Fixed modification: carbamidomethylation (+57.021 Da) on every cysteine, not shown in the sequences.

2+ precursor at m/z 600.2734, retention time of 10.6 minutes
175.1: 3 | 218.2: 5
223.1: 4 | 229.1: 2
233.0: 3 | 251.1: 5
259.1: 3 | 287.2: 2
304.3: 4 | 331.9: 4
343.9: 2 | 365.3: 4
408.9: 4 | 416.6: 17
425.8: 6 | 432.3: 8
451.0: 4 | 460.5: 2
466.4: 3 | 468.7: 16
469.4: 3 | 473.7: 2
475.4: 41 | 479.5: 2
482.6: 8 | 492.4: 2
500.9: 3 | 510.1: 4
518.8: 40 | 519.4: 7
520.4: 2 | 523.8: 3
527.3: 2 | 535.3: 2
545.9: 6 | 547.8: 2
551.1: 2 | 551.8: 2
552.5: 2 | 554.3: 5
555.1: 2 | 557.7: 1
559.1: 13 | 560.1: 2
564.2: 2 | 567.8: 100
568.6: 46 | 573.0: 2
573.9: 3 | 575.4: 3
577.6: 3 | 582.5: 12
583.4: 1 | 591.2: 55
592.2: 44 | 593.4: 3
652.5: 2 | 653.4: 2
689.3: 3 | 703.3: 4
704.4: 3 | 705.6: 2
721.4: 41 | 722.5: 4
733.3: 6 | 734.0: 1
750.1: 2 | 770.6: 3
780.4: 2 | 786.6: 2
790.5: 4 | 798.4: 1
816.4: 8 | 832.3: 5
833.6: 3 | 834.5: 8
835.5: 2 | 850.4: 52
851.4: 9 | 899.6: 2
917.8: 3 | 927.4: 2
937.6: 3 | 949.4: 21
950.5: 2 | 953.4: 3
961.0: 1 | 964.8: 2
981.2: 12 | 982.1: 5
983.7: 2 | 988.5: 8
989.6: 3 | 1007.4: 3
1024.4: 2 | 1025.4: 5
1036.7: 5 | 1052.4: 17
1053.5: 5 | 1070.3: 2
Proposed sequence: YSVEECKER 99%
Mods: only the fixed ones
Calculated mass: 1198.5288 Da
Precursor error: +2.8 ppm
Bonds covered: 7 of 8
Protein match: DNA-directed RNA polymerase subunit beta (rpoB, A0A1F2PEM3)
Protein positions: 77-85
Species: Acetobacterium wieringae
Neutral mass: 1198.532 Da
Marked peaks: y1 = 175.1, a2 = 223.1, b2 = 251.1, y2 = 304.3, y6-H2O 2+ = 416.6, y3 = 432.3, y7 2+ = 475.4, y8 2+ = 518.8, y4-NH3 = 575.4, parent-H2O 2+ = 591.2, y5-H2O = 703.3, y5 = 721.4, y5 M+1 = 722.5, y6-H2O = 832.3, y6 = 850.4, y6 M+1 = 851.4, y7 = 949.4, y7 M+1 = 950.5, b8-H2O = 1007.4, b8 = 1025.4

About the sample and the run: Species in the dataset: Acetobacterium wieringae and Anaerotignum neopropionicum DSM 3847. Conditions of this sample: strain: Acetobacterium wieringae strain JM + Anaerotignum neopropionicum DSM 3847; material: cell pellet; treatment: carbon monoxide with 20 mM acetate; medium: basal medium with 1 mM formate, 0.1 g/L yeast extract, 20 mM acetate, CO/N2/CO2 (50:30:20) headspace; time: day 4; extract: SDS lysate, in-gel trypsin digest; fraction: gel slice 1. Protease: trypsin. The instrument was LTQ Orbitrap, and the fragmentation method was CID. Fragment m/z values are accurate only to about 0.5.